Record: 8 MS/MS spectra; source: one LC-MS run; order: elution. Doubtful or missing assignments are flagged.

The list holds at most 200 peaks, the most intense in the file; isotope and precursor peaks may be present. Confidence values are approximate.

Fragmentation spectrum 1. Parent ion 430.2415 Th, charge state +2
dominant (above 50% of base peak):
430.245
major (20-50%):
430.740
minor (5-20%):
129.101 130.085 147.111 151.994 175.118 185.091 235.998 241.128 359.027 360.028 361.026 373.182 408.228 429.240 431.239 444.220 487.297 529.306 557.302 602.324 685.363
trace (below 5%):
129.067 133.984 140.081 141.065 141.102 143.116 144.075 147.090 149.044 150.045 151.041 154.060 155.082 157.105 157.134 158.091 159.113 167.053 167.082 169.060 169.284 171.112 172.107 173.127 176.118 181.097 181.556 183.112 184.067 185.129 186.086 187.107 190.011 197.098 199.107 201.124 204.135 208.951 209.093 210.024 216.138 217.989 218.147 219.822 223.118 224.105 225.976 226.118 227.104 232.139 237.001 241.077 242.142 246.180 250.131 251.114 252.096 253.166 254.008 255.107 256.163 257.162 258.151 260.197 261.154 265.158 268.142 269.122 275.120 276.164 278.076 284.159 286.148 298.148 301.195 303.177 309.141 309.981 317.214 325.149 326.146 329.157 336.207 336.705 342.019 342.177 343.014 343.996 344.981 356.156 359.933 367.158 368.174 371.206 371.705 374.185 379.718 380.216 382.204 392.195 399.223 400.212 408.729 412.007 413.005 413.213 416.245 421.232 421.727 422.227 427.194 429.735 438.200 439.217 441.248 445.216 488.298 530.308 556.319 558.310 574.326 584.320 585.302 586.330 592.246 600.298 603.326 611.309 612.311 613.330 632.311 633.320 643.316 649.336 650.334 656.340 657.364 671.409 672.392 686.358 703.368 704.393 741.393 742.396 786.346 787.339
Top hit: TRDALQR (confident, 99%)
Labelled peaks: y1 +R = 175.118 | y2 +Q = 303.177 | y4 +AL = 487.297 | y5 +D = 602.324 | y6++ +R = 379.718 | b3 +TRD = 373.182 | b4 +A = 444.220 | b5 +L = 557.302 | b6 +Q = 685.363 | y1-NH3 = 158.091 | y2-NH3 = 286.148 | y5-H2O = 584.320 | y5-NH3 = 585.302 | y6-NH3 = 741.393 | y6-NH3++ = 371.206 | b2-NH3 = 241.128 | b3-NH3 = 356.156 | b4-NH3 = 427.194 | a5 = 529.306 | a6 = 657.364 | parent-H2O++ = 421.232 | parent-NH3++ = 421.727 | y6-NH3++ isotope = 371.705 | b3 isotope = 374.185 | y6++ isotope = 380.216 | parent-NH3++ isotope = 422.227 | y4 isotope = 488.298 | a5 isotope = 530.308 | b5 isotope = 558.310 | y5 isotope = 603.326 | y6-NH3 isotope = 742.396

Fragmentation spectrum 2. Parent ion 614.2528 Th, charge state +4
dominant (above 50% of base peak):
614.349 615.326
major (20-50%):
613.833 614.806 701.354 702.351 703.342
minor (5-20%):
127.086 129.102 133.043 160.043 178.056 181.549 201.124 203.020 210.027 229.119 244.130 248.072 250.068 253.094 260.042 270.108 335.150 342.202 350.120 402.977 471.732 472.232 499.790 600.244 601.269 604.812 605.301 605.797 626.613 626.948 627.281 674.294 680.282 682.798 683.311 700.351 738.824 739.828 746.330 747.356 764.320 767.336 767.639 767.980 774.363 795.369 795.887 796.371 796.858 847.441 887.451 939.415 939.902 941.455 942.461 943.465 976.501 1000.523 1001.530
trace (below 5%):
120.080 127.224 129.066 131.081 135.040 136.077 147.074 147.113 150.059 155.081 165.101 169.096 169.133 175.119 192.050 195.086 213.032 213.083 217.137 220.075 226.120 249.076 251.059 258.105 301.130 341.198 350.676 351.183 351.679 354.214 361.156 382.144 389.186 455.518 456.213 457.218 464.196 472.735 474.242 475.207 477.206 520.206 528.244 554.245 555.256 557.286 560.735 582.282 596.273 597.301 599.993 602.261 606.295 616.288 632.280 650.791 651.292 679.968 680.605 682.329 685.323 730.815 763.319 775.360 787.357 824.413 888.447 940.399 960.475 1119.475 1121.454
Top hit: GPDFC[Carbamidomethyl]PQKC[Carbamidomethyl]PNNM[Oxidation]QYHEC[Carbamidomethyl]R (probable, 90%)
Labelled peaks: y1 +R = 175.119 | y2 +C[Carbamidomethyl] = 335.150 | y3 +E = 464.196 | y4++ +H = 301.130 | y5 +Y = 764.320 | y7++ +M[Oxidation]Q = 520.206 | y10+++ +PNN = 455.518 | y14++ = 939.415 | y14+++ = 626.613 | b2 +GP = 155.081 | b3 +D = 270.108 | a2 = 127.086 | Imm-F = 120.080 | Imm-C(cam) = 133.043 | Imm-Y = 136.077 | y14+++ isotope = 626.948 | y14+++ 2nd isotope = 627.281

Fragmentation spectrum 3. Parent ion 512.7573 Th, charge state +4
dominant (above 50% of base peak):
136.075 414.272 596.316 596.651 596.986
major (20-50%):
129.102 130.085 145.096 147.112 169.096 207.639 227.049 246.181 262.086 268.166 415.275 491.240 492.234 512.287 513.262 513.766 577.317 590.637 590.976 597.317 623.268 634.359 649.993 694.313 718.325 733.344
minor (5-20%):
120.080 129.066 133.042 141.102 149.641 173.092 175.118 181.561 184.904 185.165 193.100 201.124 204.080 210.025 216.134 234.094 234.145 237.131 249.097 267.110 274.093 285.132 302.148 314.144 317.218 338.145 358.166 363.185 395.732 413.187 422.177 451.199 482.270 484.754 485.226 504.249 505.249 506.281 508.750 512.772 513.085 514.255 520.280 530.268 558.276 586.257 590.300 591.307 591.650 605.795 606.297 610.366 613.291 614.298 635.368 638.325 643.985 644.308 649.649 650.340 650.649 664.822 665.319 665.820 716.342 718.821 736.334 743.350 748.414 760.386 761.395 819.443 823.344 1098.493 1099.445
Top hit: TC[Carbamidomethyl]PRVEKPTC[Carbamidomethyl]ANGYPAVK (confident, 99%)
Labelled peaks: y1 +K = 147.112 | y2 +V = 246.181 | y3 +A = 317.218 | y4 +P = 414.272 | y4++ = 207.639 | y6 +GY = 634.359 | y7 +N = 748.414 | y8 +A = 819.443 | y16+++ = 596.316 | y17+++ +C[Carbamidomethyl] = 649.649 | b2 +TC[Carbamidomethyl] = 262.086 | b5 +PRV = 614.298 | b6 +E = 743.350 | b8++ +KP = 484.754 | b13++ = 736.334 | b13+++ = 491.240 | y1-H2O = 129.102 | y1-NH3 = 130.085 | b10-H2O++ = 606.297 | a2 = 234.094 | internal-PAV = 268.166 | internal-PRVE = 482.270 | internal-C[Carbamidomethyl]PRV = 513.262 | internal-PRVEK = 610.366 | Imm-C(cam) = 133.042 | Imm-Y = 136.075 | y4 isotope = 415.275 | y16+++ isotope = 596.651 | y16+++ 2nd isotope = 596.986 | y16+++ 3rd isotope = 597.317 | y6 isotope = 635.368

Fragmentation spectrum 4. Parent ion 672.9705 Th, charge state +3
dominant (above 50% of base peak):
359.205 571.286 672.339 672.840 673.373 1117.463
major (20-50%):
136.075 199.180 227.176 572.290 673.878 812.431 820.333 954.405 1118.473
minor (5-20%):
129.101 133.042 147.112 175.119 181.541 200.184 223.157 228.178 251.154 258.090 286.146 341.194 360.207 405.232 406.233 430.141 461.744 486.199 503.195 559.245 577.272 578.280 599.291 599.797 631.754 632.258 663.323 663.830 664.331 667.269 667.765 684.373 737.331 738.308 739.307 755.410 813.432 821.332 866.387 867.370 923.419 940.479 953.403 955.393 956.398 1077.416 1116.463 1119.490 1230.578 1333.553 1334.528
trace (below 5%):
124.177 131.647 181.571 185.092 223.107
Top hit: KFDGPC[Carbamidomethyl]DPC[Carbamidomethyl]QGALPDPSR (probable, 90%)
Labelled peaks: y1 +R = 175.119 | y3 +PS = 359.205 | y5 +PD = 571.286 | y5++ = 286.146 | y6 +L = 684.373 | y7 +A = 755.410 | y8 +G = 812.431 | y9 +Q = 940.479 | y11++ +PC[Carbamidomethyl] = 599.291 | b7 = 820.333 | b9 +PC[Carbamidomethyl] = 1077.416 | b11++ +QG = 631.754 | b12 +A = 1333.553 | b12++ = 667.269 | y3-H2O = 341.194 | y9-H2O++ = 461.744 | internal-PS = 185.092 | internal-PC[Carbamidomethyl] = 258.090 | internal-DGPC[Carbamidomethyl] = 430.141 | Imm-C(cam) = 133.042 | y3 isotope = 360.207 | y5 isotope = 572.290 | y11++ isotope = 599.797 | b11++ isotope = 632.258 | b12++ isotope = 667.765 | y8 isotope = 813.432 | b7 isotope = 821.332

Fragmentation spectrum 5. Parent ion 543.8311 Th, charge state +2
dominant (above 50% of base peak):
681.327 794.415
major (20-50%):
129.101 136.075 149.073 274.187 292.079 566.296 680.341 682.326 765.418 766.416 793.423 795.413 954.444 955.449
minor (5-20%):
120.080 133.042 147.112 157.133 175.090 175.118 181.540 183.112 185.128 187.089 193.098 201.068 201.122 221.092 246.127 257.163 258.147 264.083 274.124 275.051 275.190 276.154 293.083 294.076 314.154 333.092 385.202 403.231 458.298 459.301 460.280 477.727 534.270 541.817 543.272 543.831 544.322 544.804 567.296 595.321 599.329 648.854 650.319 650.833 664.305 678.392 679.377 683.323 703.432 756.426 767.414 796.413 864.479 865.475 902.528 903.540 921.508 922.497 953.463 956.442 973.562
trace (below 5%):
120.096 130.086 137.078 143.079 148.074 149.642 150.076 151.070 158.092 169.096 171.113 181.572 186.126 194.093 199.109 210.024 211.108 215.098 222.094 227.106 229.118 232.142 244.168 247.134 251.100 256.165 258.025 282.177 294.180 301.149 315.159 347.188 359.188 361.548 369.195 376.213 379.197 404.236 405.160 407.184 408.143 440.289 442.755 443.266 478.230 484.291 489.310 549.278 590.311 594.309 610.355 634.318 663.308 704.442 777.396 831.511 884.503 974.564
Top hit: IAAQTLLGTAK (probable, 85%)
Labelled peaks: y1 +K = 147.112 | y7 = 703.432 | y9 +AQ = 902.528 | y10 +A = 973.562 | b2 +IA = 185.128 | b3 +A = 256.165 | y1-H2O = 129.101 | y1-NH3 = 130.086 | y2-NH3 = 201.122 | y4-NH3 = 359.188 | a2 = 157.133 | parent++ = 543.831 | y7 isotope = 704.442 | y10 isotope = 974.564

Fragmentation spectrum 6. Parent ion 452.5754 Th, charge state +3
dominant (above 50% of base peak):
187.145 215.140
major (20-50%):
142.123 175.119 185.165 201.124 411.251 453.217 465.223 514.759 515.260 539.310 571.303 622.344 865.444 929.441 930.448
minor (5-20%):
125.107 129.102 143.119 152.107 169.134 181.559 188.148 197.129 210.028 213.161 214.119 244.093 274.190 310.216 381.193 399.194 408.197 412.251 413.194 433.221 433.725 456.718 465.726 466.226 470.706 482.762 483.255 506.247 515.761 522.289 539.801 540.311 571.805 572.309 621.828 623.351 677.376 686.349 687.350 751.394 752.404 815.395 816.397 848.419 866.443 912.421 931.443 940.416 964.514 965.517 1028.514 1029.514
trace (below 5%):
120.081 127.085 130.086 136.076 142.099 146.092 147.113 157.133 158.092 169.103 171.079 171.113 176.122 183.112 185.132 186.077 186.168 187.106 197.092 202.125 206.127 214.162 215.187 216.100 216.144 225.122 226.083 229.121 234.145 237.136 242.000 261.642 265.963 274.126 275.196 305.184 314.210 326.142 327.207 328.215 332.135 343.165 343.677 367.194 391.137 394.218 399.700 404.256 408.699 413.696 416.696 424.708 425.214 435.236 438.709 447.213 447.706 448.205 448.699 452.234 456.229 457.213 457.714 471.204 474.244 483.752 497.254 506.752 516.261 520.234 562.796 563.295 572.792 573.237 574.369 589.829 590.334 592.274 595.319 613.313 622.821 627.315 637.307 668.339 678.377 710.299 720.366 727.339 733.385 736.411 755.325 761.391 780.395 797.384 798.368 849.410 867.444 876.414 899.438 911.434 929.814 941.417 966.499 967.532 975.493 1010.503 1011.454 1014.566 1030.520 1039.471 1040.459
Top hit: no peptide assigned

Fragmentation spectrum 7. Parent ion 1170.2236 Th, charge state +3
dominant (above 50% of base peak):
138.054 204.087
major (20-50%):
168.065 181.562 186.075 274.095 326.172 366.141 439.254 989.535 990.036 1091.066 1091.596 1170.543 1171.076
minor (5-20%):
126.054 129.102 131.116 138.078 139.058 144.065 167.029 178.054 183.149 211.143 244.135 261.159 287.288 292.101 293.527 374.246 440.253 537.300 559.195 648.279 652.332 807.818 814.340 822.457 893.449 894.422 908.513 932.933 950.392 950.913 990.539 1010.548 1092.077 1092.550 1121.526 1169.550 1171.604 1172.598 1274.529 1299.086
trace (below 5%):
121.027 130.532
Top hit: no reliable match

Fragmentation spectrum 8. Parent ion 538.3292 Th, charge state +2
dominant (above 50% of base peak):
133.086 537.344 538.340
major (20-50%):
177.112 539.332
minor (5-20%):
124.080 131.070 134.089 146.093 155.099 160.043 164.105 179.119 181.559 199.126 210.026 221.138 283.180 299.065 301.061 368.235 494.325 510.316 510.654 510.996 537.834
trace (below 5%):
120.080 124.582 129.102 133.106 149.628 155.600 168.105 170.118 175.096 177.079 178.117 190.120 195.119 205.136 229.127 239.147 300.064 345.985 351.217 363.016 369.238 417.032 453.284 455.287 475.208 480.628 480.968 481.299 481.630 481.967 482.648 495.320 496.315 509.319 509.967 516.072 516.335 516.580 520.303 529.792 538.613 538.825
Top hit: none found

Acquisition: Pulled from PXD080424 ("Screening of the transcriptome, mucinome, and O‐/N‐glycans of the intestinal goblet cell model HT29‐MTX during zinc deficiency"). Sampled organism(s): Homo sapiens. Enzyme: trypsin. Acquisition details: instrument Orbitrap Eclipse, fragmentation HCD.